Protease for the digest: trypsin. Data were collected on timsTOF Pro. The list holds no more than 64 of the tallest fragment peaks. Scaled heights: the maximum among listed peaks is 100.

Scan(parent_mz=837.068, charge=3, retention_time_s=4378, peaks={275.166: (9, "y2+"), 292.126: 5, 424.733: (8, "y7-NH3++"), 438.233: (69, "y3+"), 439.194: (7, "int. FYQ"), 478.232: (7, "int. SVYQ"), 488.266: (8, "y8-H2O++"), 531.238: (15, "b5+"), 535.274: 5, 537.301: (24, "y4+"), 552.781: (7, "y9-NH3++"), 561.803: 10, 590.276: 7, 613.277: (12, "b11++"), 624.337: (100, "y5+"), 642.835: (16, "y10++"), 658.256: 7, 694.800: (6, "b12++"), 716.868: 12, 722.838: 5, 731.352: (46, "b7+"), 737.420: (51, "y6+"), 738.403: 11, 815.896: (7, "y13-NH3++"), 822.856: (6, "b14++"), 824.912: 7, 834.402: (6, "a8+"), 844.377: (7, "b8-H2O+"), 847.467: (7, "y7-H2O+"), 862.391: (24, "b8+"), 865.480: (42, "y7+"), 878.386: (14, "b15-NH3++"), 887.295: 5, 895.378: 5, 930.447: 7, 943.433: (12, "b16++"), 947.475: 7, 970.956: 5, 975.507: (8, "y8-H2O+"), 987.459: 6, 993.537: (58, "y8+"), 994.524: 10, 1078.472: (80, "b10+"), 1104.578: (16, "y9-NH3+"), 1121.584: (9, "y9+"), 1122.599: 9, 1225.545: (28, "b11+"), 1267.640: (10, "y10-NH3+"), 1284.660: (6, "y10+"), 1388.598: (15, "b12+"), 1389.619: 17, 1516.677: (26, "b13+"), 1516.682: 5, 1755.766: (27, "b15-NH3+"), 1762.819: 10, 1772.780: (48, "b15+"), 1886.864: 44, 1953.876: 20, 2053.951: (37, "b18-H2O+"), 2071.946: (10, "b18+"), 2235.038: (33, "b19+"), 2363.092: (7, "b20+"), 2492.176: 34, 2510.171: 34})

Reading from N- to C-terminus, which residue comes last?
K = lysine.

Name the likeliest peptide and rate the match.
  DSKAESLMTDFYQQQISVYQK - 0.99